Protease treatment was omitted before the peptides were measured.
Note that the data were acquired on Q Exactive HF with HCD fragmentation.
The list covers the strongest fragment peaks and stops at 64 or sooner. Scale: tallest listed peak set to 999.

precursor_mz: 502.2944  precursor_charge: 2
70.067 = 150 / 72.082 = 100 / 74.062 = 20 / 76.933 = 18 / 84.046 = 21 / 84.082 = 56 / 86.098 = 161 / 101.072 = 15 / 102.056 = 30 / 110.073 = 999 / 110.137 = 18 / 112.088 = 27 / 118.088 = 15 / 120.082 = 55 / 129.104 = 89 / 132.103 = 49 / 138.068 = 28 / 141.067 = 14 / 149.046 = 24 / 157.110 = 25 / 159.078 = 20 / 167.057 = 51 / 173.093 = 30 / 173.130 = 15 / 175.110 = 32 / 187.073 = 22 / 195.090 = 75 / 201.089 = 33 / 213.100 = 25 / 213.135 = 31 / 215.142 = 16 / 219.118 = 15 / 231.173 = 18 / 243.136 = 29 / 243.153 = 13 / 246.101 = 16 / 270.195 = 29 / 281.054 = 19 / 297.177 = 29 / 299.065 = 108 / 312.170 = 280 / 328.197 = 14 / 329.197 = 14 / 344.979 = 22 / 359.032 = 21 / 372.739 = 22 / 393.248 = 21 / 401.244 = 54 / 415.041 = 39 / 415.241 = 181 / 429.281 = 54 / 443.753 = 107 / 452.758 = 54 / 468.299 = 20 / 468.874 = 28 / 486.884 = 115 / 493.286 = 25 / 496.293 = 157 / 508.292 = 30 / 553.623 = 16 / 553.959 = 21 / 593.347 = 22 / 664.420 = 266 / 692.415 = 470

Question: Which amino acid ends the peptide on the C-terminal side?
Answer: Valine, V.

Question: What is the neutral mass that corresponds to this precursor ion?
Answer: Using (m/z − 1.00728) × 2, the mass is 1002.574 Da.

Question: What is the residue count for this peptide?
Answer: 9 amino acid residues.

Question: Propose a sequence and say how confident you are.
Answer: RLPEPVHGV
Match confidence: 99%

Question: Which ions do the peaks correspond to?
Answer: immonium P at 70.067, immonium V at 72.082, immonium E-H2O at 84.046, immonium L/I at 86.098, immonium E at 102.056, immonium H at 110.073, immonium R-NH3 at 112.088, y1 at 118.088, y2 at 175.110, internal HG at 195.090, b2 at 270.195, b5^2 at 297.177, y3 at 312.170, b7^2 at 415.241, b8^2 at 443.753, a4 at 468.299, precursor-H2O^2 at 493.286, b4 at 496.293, y5 at 508.292, b5 at 593.347, a6 at 664.420, b6 at 692.415

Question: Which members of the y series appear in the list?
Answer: y1, y2, y3 and y5.

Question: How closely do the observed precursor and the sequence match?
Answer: The theoretical m/z is 502.2878, which gives an error of +13.1 ppm.